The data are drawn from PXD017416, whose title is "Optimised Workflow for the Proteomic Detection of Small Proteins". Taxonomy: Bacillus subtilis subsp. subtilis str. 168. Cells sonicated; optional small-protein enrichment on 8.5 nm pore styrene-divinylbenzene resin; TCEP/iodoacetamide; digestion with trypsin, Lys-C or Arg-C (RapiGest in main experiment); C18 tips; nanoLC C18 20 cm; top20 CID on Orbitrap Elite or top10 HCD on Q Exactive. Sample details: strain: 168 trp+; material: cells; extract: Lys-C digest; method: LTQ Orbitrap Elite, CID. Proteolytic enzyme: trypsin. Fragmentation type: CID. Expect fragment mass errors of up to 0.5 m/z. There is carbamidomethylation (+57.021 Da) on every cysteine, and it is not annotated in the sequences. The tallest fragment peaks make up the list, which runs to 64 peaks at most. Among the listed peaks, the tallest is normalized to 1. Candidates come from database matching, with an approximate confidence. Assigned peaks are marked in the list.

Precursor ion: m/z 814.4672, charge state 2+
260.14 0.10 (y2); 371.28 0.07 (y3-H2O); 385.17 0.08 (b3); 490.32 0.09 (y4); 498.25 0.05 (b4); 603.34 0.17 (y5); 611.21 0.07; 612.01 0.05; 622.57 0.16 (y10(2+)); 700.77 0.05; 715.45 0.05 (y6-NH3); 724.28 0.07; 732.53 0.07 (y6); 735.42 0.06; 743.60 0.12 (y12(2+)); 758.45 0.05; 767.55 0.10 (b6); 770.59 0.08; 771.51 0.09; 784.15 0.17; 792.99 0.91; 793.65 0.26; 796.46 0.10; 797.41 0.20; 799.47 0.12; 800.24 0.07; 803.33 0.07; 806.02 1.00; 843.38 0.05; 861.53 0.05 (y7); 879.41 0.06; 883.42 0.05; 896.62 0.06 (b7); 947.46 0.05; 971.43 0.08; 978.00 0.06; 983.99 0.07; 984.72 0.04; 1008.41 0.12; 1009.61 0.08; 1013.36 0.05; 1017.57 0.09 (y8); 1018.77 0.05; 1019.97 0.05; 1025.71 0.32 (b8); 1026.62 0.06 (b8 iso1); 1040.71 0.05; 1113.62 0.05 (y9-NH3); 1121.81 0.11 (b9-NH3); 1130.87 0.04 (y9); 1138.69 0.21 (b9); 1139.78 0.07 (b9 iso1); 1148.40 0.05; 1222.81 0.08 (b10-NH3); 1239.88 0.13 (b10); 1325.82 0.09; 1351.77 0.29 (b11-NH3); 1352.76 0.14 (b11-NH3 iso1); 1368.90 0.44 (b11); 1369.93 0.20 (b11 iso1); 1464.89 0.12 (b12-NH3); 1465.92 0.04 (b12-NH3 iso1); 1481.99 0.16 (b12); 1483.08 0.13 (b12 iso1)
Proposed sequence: [Carbamyl]-VLEIIREELTEIK, strong
Error: +0.4 ppm
Backbone bonds with an ion: 11 of 12
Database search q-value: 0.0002
Source protein: DNA gyrase subunit A (gyrA, P05653)
Residues: 464-476
Measured neutral mass: 1626.920 Da
Order taken from the database: L2-E3